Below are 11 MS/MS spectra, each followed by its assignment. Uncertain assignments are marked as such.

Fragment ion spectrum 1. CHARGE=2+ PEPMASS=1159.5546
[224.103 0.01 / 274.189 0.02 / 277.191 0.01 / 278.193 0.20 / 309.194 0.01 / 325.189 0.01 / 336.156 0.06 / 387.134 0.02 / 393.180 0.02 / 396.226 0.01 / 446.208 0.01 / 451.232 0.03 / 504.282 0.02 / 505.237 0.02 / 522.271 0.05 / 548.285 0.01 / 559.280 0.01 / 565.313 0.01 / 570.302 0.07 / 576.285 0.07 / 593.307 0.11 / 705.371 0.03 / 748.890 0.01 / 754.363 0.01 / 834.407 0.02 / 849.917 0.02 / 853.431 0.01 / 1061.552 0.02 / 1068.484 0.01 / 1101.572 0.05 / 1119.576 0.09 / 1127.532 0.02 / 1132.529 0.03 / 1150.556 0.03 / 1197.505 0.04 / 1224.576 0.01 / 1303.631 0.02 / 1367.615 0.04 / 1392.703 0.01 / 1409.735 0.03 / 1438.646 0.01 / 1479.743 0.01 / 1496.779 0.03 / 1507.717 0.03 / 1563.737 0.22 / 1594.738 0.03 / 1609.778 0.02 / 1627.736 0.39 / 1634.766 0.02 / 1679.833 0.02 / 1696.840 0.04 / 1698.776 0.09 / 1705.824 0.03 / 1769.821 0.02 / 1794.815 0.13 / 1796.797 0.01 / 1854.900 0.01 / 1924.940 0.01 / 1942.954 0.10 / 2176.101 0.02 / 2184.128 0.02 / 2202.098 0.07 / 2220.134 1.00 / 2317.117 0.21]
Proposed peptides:
1. FTSGAFLSPSVSVQEC[Carbamidomethyl]R[Label:13C(6)]T[Phospho]PR[Label:13C(6)]: 80%
2. FTSGAFLSPSVS[Phospho]VQEC[Carbamidomethyl]R[Label:13C(6)]TPR[Label:13C(6)]: 5%
Peak identities, taking the likeliest candidate:
278.19  y2
1942.95  b18-H3PO4
336.16  b3
1150.56  precursor-H2O++
1409.74  y12-H3PO4
1507.72  y12
1496.78  y13-H3PO4
1594.74  y13
705.37  y12-H3PO4++
393.18  b4
446.21  b5-H2O
754.36  y12++
1854.90  y15
748.89  y13-H3PO4++
1224.58  y9

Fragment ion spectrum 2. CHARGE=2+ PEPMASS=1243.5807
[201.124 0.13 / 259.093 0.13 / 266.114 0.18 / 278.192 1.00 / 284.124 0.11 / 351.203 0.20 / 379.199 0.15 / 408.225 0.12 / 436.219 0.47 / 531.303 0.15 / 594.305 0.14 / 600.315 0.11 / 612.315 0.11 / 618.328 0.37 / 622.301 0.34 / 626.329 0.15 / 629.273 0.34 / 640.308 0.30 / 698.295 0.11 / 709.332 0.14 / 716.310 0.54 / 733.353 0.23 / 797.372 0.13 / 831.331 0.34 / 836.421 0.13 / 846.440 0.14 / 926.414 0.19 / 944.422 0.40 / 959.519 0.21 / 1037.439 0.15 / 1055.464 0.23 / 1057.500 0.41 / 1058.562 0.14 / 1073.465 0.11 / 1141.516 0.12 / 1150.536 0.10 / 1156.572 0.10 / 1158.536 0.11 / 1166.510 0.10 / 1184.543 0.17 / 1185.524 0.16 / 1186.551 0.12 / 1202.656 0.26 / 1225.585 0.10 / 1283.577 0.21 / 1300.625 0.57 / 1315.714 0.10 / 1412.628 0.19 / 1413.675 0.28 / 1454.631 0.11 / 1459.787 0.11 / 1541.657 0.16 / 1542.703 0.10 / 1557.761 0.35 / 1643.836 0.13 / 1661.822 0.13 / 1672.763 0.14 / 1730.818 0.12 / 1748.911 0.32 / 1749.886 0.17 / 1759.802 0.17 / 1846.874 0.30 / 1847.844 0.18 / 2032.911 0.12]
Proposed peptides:
1. EGPLGWSSDGSLGSVLLDSPSS[Phospho]PR[Label:13C(6)]: 95%
Peak identities:
278.19  y2
1300.63  y12
716.31  y6
436.22  b5-H2O
1057.50  y9
944.42  y8
618.33  y6-H3PO4
1557.76  y15
831.33  y7
622.30  b6-H2O
629.27  y5
1846.87  y18
640.31  b6
1202.66  y12-H3PO4
733.35  y7-H3PO4
1283.58  y12-NH3
959.52  y9-H3PO4
926.41  y8-H2O
266.11  b3-H2O
1759.80  y17
531.30  y5-H3PO4
379.20  b4-H2O
846.44  y8-H3PO4
709.33  b7-H2O
1672.76  y16
201.12  int(SL)
1661.82  y17-H3PO4
2032.91  y19
1186.55  b12
284.12  b3
1459.79  y15-H3PO4
612.32  a6
1158.54  a12
1073.47  b11
698.30  y6-H2O
1156.57  y10
1150.54  y22++
1315.71  y13-H3PO4
1225.59  y11-H2O

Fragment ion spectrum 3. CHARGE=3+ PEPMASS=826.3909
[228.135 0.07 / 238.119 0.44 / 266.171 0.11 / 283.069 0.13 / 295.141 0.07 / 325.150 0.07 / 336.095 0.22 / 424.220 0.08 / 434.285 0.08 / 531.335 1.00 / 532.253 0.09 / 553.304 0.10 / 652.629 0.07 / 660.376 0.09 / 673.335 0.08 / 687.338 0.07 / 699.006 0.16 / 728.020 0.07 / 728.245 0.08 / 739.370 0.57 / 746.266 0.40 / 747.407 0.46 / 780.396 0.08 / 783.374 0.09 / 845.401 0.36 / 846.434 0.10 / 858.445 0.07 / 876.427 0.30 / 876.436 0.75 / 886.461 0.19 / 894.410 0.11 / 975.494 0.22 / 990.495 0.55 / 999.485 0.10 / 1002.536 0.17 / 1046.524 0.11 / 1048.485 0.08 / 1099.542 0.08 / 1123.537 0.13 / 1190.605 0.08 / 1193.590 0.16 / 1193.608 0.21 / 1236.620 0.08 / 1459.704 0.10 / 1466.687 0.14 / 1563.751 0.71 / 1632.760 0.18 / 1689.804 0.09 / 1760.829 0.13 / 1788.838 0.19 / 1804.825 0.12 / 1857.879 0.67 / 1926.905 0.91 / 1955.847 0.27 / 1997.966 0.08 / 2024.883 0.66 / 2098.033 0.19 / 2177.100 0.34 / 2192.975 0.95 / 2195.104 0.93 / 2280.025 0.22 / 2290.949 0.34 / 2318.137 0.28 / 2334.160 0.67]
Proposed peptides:
1. TT[Phospho]PSDVER[Label:13C(6)]DVTSLNESEPPGVR[Label:13C(6)]: 65%
2. T[Phospho]TPSDVER[Label:13C(6)]DVTSLNESEPPGVR[Label:13C(6)]: 15%
3. TTPS[Phospho]DVER[Label:13C(6)]DVTSLNESEPPGVR[Label:13C(6)]: 5%
Peak identities, taking the likeliest candidate:
531.34  y5
2195.10  y20
876.44  y8
990.50  y9
747.41  y7
2177.10  y20-H2O
2280.03  b21-NH3
2098.03  y19
1632.76  b15-H3PO4
283.07  b2
266.17  y5++
660.38  y6
1190.61  y11
434.29  y4
858.45  y8-H2O

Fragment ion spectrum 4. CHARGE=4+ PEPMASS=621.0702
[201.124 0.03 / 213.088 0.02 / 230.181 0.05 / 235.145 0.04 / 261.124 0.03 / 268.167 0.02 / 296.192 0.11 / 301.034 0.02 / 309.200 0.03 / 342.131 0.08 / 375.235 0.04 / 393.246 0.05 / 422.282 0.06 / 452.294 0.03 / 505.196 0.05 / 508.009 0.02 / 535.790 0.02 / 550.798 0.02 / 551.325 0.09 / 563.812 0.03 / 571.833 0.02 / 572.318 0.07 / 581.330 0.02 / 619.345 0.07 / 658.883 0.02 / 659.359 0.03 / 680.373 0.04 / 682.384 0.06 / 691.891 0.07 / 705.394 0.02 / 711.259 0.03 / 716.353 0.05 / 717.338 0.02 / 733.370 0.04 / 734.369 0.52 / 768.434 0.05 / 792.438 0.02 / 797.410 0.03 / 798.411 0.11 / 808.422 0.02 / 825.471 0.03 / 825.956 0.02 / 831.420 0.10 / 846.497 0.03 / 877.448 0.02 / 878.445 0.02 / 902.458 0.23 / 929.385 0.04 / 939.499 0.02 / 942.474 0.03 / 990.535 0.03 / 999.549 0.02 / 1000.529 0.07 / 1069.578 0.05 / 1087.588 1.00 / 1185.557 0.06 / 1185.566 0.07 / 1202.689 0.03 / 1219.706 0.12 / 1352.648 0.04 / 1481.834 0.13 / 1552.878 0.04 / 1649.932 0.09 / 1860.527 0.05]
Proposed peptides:
1. K[Label:2H(4)]PYPEDPAVYK[Label:2H(4)]PLS[Phospho]QEELQR[Label:13C(6)]: 99%
Peak identities:
1087.59  y9-H3PO4
734.37  b6
902.46  b8
1481.83  y12-H3PO4
1219.71  y10-H3PO4
296.19  int(YK[Label:2H(4)])
831.42  b7
551.33  y4
1649.93  y14-H3PO4
342.13  int(PED)
691.89  y11-H3PO4++
619.35  b5
422.28  y3
1185.56  y9
505.20  int(YPED)
393.25  b3
716.35  b6-H2O
230.18  b2
1552.88  y13-H3PO4
375.24  b3-H2O
680.37  y5
990.54  y8-H3PO4
309.20  y2
261.12  int(PY)
825.47  y14-H3PO4++
878.45  y7-H3PO4 isotope
877.45  y7-H3PO4
717.34  b6-NH3
268.17  int(PAV)
808.42  y6
213.09  int(DP)

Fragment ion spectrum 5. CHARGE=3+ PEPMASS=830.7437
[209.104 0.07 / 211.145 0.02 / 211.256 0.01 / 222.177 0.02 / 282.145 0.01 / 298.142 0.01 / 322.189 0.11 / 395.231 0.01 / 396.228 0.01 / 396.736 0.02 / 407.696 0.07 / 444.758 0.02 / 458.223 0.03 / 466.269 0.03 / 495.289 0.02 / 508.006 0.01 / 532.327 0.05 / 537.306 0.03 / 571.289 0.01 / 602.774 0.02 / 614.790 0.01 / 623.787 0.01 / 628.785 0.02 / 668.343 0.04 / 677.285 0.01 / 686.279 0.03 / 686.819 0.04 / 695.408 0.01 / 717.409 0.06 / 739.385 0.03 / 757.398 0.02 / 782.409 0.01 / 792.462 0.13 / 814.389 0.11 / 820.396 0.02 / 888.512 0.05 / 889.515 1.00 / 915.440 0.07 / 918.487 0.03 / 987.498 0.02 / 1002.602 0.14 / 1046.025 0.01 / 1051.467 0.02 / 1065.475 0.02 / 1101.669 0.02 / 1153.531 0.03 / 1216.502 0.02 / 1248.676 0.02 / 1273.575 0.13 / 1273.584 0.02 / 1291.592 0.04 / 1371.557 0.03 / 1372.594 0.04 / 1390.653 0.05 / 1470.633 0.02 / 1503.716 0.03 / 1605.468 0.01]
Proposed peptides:
1. AHLPLGQSNS[Phospho]C[Carbamidomethyl]GSVLPPSLAAMAK[Label:2H(4)]: 90%
2. AHLPLGQS[Phospho]NSC[Carbamidomethyl]GSVLPPSLAAMAK[Label:2H(4)]: 5%
Peak identities, taking the likeliest candidate:
889.52  y9
1002.60  y10
792.46  y8
322.19  b3
209.10  b2
717.41  b7
532.33  b5
1390.65  b14-H3PO4
1291.59  b13-H3PO4
1371.56  b13-H2O
918.49  b9
537.31  int(PPSLAA)
466.27  int(PPSLA)
686.28  b13-H2O++
396.74  y8++
987.50  b10-H3PO4
495.29  y5
1470.63  b14-H2O
1101.67  y11
222.18  y2
211.15  int(LP)
396.23  int(PLGQ)
395.23  int(LPPS)
695.41  y7
282.15  int(PPS)

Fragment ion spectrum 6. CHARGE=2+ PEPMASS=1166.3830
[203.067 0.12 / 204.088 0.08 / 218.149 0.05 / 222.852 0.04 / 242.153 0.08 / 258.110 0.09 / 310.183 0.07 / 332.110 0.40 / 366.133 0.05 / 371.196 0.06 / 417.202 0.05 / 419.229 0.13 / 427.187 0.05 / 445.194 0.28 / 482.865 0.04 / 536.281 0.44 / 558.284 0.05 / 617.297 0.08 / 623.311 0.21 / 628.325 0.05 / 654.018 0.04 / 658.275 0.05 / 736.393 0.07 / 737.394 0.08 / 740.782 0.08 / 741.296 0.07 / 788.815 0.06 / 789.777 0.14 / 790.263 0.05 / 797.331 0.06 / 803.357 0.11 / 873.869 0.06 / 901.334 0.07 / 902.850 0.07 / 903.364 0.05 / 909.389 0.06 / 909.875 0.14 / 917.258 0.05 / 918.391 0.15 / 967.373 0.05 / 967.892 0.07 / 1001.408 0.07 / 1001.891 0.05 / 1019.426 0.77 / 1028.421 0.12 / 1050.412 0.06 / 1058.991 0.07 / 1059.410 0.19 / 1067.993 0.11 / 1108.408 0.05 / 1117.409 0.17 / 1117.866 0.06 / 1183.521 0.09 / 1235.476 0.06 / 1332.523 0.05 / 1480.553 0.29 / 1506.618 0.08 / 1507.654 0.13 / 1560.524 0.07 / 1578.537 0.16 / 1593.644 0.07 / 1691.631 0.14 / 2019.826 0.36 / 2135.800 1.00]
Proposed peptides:
1. SDELLGS[Phospho]DDS[Phospho]HDGES[Phospho]ESNAK: 65%
Peak identities:
332.11  b3
445.19  b4
918.39  y9-H3PO4
419.23  y4
203.07  b2
803.36  y8-H3PO4
617.30  y6-H3PO4
901.33  y8
558.28  b5
218.15  y2
427.19  b4-H2O
417.20  a4

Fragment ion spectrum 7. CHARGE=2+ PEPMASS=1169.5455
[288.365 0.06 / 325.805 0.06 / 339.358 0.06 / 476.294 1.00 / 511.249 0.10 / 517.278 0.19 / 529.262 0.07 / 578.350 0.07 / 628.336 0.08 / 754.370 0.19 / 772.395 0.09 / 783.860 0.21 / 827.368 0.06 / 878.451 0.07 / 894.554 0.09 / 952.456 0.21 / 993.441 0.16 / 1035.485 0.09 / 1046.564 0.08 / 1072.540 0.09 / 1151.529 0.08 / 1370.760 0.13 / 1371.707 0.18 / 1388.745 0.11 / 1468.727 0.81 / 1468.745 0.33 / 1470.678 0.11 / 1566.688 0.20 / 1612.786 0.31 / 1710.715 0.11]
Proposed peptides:
1. GSLAEAVGSPPPAAT[Phospho]PT[Phospho]PTPPTR[Label:13C(6)]: 60%
2. GSLAEAVGSPPPAAT[Phospho]PTPT[Phospho]PPTR[Label:13C(6)]: 25%
Peak identities, taking the likeliest candidate:
476.29  y4
1468.73  y14-H3PO4
1612.79  y16-H3PO4
952.46  y8
783.86  y14++
1566.69  y14
754.37  b9-H2O
511.25  b6-H2O
772.40  b9
1035.49  y9-H3PO4
628.34  b7
529.26  b6
827.37  y15++

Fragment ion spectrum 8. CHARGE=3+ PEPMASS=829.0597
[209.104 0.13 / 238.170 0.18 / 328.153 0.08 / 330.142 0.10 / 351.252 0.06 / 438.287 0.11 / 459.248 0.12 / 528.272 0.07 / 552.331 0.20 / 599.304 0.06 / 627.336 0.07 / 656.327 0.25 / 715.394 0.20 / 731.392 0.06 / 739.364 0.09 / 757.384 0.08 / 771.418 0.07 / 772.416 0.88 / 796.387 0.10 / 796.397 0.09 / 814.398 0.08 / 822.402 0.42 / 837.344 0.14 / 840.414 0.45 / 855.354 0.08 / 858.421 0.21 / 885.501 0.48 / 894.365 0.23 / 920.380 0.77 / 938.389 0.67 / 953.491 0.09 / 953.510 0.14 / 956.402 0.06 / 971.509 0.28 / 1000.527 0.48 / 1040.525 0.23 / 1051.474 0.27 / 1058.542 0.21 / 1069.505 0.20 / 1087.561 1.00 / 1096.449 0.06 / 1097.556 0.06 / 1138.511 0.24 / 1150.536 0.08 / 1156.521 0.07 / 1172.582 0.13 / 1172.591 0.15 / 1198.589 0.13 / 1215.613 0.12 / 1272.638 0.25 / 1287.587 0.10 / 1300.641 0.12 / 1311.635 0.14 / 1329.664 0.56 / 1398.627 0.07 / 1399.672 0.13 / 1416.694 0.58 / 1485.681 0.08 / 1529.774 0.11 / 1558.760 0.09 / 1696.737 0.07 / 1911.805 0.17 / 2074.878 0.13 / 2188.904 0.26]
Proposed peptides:
1. HAHLS[Phospho]QTTLSGGQSDLGYNSLSK[Label:2H(4)]: 98%
Peak identities:
1087.56  y10
772.42  y7
938.39  b8-H2O
1416.69  y14
1329.66  y13
885.50  y8
1000.53  y9
971.51  b9-H3PO4
1051.47  b9-H2O
656.33  b6-H3PO4
1272.64  y12
1138.51  b10-H2O
858.42  b8-H3PO4
1058.54  b10-H3PO4
715.39  y6
552.33  y5
238.17  y2
837.34  b7-H2O
1399.67  y14-NH3
1172.58  b12-H3PO4
1198.59  y11-NH3
209.10  b2
1215.61  y11
459.25  b4
1300.64  b13-H3PO4
438.29  y4
1529.77  y15
330.14  int(SGGQ)
796.40  precursor-H3PO4+++
855.35  b7
328.15  b3-H2O
1696.74  b16-NH3
1156.52  b10
528.27  b5-H3PO4
1398.63  b13
599.30  y11-H2O++
956.40  b8
351.25  y3

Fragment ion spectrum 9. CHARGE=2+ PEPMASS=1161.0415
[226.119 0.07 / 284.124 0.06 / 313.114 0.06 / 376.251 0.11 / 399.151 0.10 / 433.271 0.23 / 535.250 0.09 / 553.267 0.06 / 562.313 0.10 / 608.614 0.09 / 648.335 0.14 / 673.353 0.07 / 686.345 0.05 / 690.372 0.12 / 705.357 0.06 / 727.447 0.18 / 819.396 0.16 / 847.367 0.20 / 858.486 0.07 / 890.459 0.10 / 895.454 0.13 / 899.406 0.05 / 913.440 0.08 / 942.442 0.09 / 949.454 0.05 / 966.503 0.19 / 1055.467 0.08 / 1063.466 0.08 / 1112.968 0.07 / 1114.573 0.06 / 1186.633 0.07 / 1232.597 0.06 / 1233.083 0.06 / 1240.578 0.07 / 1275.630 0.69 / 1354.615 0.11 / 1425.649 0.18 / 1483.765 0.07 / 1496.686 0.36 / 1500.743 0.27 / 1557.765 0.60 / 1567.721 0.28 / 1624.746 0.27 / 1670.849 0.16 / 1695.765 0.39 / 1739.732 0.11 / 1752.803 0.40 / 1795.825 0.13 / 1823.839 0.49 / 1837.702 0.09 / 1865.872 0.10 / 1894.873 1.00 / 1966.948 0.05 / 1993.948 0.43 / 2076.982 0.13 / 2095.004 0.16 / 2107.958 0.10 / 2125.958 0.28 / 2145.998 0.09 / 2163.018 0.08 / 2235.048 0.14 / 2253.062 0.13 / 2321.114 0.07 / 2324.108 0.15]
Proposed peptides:
1. ADSS[Phospho]PILGPQPPDAPASGTEATR[Label:13C(6)]: 75%
2. ADS[Phospho]SPILGPQPPDAPASGTEATR[Label:13C(6)]: 15%
Peak identities, taking the likeliest candidate:
1275.63  y13
1557.77  y16
1500.74  y15
966.50  y10
1670.85  y17
895.45  y9
535.25  int(PQPPD)
284.12  int(PDA)
553.27  b6-H3PO4

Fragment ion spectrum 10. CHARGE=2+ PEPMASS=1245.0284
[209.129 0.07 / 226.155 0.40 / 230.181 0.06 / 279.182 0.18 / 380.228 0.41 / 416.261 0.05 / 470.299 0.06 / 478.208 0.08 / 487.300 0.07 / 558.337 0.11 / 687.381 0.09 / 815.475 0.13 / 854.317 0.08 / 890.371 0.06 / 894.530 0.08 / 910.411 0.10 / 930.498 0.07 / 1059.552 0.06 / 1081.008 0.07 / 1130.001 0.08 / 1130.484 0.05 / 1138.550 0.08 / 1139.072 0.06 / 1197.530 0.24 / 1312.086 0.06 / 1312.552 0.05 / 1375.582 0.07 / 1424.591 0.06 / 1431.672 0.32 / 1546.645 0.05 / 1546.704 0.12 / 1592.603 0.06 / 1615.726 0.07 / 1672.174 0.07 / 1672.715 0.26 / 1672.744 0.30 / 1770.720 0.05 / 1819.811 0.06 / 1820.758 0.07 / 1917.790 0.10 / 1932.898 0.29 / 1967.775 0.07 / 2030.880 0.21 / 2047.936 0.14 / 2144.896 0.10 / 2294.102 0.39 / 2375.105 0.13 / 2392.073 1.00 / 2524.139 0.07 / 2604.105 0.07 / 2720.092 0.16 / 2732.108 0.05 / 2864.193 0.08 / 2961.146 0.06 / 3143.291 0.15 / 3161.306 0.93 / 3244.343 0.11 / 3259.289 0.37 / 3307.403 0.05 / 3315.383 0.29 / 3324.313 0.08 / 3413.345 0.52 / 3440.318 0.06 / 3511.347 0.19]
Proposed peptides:
1. DDIDLFGS[Phospho]DNEEEDKEAAQLR: 90%
Peak identities:
1431.67  y12
1672.74  y15-H3PO4
1932.90  y17-H3PO4
2030.88  y17
2047.94  y18-H3PO4
815.48  y7
1546.70  y13
558.34  y5
1917.79  y16
910.41  y16-H3PO4++
687.38  y6
1130.00  y19++
1081.01  y19-H3PO4++
1615.73  y14-H3PO4
930.50  y8
487.30  y4
1819.81  y16-H3PO4
1059.55  y9
416.26  y3
1770.72  y15

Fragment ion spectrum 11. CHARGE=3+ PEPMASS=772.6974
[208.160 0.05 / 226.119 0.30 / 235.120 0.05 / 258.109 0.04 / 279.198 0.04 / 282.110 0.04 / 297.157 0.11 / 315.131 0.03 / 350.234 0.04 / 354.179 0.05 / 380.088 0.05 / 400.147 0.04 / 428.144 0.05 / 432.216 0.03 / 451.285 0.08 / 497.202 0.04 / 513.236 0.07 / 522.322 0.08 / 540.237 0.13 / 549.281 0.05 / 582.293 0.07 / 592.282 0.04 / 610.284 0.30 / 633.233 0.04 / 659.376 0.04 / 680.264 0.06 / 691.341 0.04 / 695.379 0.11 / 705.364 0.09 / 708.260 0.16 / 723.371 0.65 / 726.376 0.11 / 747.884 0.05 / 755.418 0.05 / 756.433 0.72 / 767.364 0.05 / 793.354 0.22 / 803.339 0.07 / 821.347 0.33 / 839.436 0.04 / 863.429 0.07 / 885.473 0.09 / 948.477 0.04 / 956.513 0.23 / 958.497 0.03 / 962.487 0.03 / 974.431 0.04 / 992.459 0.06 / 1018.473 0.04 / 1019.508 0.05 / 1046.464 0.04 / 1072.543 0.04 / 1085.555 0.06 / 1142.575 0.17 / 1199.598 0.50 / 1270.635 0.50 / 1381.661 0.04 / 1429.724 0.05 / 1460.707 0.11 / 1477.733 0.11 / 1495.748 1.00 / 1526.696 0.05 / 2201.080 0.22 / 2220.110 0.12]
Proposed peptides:
1. LPS[Phospho]DSAGIPQAGGEAEPHATAAGK[Label:2H(4)]: 65%
2. LPSDS[Phospho]AGIPQAGGEAEPHATAAGK[Label:2H(4)]: 35%
Peak identities, taking the likeliest candidate:
1495.75  y16
756.43  y8
723.37  b8-H3PO4
1199.60  y13
1270.64  y14
821.35  b8
226.12  int(PQ)
610.28  b7-H3PO4
956.51  y10
793.35  a8
1142.58  y12
708.26  b7
297.16  int(PQA)
1477.73  y16-H2O
885.47  y9
522.32  y6
451.29  y5
803.34  b8-H2O
1085.56  y11
680.26  a7
208.16  y2
549.28  int(PHATAA)
354.18  int(PQAG)
1019.51  b11-H3PO4
380.09  int(PS[Phospho]D)
235.12  int(PH)
691.34  y15-NH3++
948.48  b10-H3PO4
258.11  int(GEA)
350.23  y4
659.38  y7
1381.66  y15-NH3
279.20  y3
1046.46  b10
633.23  b6-H2O
315.13  int(AGGE)

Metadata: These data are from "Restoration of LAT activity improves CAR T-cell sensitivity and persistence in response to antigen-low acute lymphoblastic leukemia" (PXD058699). Origin (species): Homo sapiens. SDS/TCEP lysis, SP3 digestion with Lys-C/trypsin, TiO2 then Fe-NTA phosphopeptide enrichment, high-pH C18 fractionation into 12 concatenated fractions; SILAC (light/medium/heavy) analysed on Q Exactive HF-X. enzyme=trypsin. The peptides were measured on Q Exactive HF-X. Peaks come from MaxQuant's processed lists, in which most multiply charged fragments are given as 1+.